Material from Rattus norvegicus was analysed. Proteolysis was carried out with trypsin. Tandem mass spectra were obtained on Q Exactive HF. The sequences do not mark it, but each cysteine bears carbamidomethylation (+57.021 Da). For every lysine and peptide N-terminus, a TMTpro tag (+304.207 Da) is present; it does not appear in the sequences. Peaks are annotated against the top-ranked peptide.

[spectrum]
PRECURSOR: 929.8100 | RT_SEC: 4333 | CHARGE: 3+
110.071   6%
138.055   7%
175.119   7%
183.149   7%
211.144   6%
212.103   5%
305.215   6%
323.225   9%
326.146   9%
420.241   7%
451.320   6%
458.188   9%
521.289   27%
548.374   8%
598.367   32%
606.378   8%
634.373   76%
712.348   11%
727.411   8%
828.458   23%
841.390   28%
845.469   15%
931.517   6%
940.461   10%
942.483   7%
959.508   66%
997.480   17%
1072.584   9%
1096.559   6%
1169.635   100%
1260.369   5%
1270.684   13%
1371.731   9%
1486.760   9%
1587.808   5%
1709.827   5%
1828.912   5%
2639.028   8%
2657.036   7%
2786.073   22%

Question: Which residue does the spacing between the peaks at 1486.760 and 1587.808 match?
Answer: The step is 101.048; threonine (T) has residue mass 101.048 and matches it.

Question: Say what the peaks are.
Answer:
175.119	y1
183.149	IP-CO internal
211.144	IP internal
212.103	PN internal
305.215	intact tag
326.146	PNN internal
458.188	PGSTD internal
521.289	b2
598.367	y5
606.378	a3
634.373	b3
727.411	y6
828.458	y7
845.469	b5
931.517	a6
942.483	b6-NH3
959.508	b6
1072.584	y9
1096.559	b8-NH3
1169.635	y10
1270.684	y11
1371.731	y12
1486.760	y13
1587.808	y14
1828.912	b15

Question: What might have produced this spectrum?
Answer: SEIPNNPGSTDTTPLMTEPVINR
Match confidence: near certain
Lower-ranked matches: none close

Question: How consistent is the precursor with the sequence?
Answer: By calculation the m/z is 929.8100, which means an error of 0.0 ppm.

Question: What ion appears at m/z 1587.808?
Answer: That's y14 at m/z 1587.808, in other words the last 14 residues (TDTTPLMTEPVINR), charge 1+.

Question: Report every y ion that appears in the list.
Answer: y1, y5, y6, y7, y9, y10, y11, y12, y13 and y14.

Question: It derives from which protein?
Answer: Transmembrane protein 144 (Tmem144, A0ABK0KZK2), residues 168 to 190.